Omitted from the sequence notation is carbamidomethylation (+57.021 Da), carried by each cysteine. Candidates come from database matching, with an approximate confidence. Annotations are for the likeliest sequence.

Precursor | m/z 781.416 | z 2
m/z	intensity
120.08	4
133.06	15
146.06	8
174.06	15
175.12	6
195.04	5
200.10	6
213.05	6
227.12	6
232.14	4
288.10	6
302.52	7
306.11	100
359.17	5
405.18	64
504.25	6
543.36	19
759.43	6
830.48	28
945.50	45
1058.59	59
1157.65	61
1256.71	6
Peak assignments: 175.12 = y1 +R, 232.14 = y2 +G, 543.36 = y5 +VVL, 759.43 = y7 +TD, 830.48 = y8 +A, 945.50 = y9 +D, 1058.59 = y10 +I, 1157.65 = y11 +V, 306.11 = b2 +DW[+3.9949], 405.18 = b3 +V, 504.25 = b4 +V, 288.10 = b2-H2O
Possible sequences:
1. DW[+3.9949]VVIDATDVVLGR, 90%
Calculated monoisotopic mass: 1560.8148 Da
Cleavages seen: 9 of 13
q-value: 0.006
Precursor neutral mass: 1560.817 Da
Order not fixed by the main ion series: D1-W2, T8-D9, V10-L12

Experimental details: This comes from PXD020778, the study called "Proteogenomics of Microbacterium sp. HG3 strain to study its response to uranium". Sample: Microbacterium sp. The sample: strain: HG3. Digestion was done with trypsin. MS used: Q Exactive HF.